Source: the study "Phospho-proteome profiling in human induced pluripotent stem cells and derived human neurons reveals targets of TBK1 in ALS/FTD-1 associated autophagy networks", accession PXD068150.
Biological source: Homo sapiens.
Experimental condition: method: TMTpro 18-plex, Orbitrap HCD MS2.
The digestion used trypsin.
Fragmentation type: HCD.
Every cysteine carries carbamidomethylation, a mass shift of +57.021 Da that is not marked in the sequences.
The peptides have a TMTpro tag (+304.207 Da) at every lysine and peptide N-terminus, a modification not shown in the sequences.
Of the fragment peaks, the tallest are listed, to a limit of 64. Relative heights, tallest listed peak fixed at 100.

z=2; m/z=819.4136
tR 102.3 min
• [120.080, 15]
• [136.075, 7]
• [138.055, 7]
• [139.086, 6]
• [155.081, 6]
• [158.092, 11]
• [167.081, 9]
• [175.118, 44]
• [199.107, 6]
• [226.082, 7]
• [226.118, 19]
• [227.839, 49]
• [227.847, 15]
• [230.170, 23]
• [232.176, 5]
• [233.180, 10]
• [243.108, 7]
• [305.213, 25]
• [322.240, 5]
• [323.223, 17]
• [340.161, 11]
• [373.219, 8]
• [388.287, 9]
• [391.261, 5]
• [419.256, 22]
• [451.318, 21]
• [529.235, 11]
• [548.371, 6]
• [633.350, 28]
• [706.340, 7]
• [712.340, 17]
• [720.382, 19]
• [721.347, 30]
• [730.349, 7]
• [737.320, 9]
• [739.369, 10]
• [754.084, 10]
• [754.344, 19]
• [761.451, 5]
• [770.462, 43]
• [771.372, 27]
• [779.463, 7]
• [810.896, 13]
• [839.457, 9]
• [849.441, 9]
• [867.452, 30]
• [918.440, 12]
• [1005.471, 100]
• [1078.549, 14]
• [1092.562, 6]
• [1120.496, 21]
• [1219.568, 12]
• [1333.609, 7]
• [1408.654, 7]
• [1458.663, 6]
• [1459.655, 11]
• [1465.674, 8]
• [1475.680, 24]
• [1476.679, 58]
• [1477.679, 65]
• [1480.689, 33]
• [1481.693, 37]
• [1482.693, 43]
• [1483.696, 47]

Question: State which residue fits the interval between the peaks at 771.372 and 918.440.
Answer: The spacing comes out at 147.068. That corresponds to phenylalanine (F), residue mass 147.068.

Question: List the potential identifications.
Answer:
* NVDSFPQNQER, probability 99%

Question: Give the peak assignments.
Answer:
120.08: Imm-F
158.09: y1-NH3
175.12: y1
305.21: intact tag
340.16: internal-PQN
391.26: a1
419.26: b1
529.24: y4-NH3
633.35: b3
720.38: b4
754.34: y6-NH3
771.37: y6
810.90: p-NH3++
839.46: a5
849.44: b5-H2O
867.45: b5
918.44: y7
1005.47: y8
1092.56: b7
1120.50: y9
1219.57: y10